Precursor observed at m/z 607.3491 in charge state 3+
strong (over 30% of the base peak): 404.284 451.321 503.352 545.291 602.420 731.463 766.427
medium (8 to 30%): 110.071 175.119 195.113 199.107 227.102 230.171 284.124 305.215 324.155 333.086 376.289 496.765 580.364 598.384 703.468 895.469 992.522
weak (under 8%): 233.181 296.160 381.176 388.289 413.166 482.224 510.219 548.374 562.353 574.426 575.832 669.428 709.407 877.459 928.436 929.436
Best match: [TMTpro]-VVVEPPEGEEK[TMTpro] (confidence 99%)
Modifications: a TMTpro tag on the N-terminus and a TMTpro tag on K11; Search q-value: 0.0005; From protein: Chromodomain-helicase-DNA-binding protein 4 (CHD4, Q14839); Location: 1607-1617; Taxon: Homo sapiens
Peak annotations: y1 (451.321) | y2 (580.364) | y3 (709.407) | y4 (766.427) | y5 (895.469) | y6 (992.522) | y6²⁺ (496.765) | y7²⁺ (545.291) | b1 (404.284) | b2 (503.352) | b3 (602.420) | b4 (731.463) | y2-H2O (562.353) | y5-H2O (877.459) | a1 (376.289) | a3 (574.426) | a4 (703.468) | int. PP (195.113) | int. EP-CO (199.107) | int. EP (227.102) | int. PEG (284.124) | int. EPP (324.155) | int. PPEG (381.176) | int. PEGE (413.166) | int. PPEGE (510.219) | whole tag (305.215)

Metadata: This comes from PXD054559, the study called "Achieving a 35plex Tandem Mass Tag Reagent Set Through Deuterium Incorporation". Origin (species): Homo sapiens. Sample details: material: cells. Digestion was done with trypsin. How were the ions fragmented? By HCD.